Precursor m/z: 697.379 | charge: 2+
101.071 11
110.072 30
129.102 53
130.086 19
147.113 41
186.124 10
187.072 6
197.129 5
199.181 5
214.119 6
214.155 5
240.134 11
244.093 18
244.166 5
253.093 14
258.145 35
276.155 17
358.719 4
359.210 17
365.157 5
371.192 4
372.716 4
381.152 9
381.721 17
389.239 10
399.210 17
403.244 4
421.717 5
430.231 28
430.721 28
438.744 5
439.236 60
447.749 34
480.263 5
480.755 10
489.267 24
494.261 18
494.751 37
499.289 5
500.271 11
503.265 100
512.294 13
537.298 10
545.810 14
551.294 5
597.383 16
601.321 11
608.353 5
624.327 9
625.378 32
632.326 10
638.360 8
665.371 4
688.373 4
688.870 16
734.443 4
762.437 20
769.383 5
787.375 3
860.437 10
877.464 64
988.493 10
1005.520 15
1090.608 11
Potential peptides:
  QNRLLHDQIEK, probability 99%
Formula: C59H100N20O19 | Share of listed intensity explained: 78% | Source protein: Nucleoprotein TPR (Tpr, F6ZDS4) | Residues: 1229-1239 | Species: Mus musculus | Precursor neutral mass: 1392.743 Da
Assignments:
101.071	a1
110.072	immonium H
129.102	y1-H2O
130.086	y1-NH3
147.113	y1
244.093	internal DQ
253.093	internal HD
258.145	y2-H2O
276.155	y2
371.192	internal QIE
372.716	b6-H2O(2+)
381.152	internal HDQ
381.721	b6(2+)
389.239	y3
399.210	b3
430.231	b7-H2O(2+)
430.721	b7-NH3(2+)
439.236	b7(2+)
494.261	b8-H2O(2+)
494.751	b8-NH3(2+)
499.289	y4-H2O
500.271	y4-NH3
503.265	b8(2+)
512.294	b4
551.294	b9-NH3(2+)
597.383	a5
608.353	b5-NH3
624.327	b10(2+)
625.378	b5
632.326	y5
688.373	prec-H2O(2+)
688.870	prec-NH3(2+)
734.443	a6
762.437	b6
769.383	y6
860.437	b7-NH3
877.464	b7
988.493	b8-NH3
1005.520	b8

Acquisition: The origin of the sample is Mus musculus. Sample details: fraction: SAX fraction pH 11. Proteolysis was carried out with trypsin. Fragmentation was done with HCD.